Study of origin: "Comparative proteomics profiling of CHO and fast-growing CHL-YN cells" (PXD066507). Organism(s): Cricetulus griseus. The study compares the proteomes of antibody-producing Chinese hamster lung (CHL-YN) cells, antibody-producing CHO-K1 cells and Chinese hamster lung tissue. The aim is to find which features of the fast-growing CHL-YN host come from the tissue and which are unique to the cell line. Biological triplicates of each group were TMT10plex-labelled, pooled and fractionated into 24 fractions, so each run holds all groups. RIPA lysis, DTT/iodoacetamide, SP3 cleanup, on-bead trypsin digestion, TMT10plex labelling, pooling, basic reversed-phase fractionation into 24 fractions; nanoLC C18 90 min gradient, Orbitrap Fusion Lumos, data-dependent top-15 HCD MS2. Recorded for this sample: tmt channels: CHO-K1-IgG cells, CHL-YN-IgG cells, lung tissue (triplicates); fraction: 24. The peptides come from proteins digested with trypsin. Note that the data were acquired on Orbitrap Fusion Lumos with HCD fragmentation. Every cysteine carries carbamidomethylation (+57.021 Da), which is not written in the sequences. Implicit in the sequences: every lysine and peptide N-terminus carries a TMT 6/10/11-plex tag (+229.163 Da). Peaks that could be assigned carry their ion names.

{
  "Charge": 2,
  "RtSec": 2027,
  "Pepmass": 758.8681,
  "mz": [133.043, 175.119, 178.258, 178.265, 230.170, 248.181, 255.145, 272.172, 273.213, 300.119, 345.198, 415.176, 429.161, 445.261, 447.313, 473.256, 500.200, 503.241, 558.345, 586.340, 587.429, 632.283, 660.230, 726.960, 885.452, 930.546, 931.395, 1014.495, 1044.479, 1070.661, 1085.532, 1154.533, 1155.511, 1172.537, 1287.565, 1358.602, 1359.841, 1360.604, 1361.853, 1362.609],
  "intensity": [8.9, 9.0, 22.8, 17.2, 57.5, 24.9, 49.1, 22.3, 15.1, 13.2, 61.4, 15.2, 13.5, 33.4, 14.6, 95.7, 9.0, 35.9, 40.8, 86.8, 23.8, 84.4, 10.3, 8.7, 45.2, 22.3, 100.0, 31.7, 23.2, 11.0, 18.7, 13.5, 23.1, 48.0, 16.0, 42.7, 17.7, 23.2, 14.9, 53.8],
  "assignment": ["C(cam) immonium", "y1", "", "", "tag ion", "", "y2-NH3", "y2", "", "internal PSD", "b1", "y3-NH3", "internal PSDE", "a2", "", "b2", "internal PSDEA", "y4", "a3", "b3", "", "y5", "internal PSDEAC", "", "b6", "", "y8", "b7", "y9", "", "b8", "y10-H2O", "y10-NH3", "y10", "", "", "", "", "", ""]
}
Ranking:
1. DQLPSDEACPR | 0.99
PTMs: only the fixed ones | Calculated mass: 1515.7190 Da | Intensity explained: 74% | Backbone bonds with an ion: 8 of 10 | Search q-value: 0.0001 | Order taken from the database: P4-D6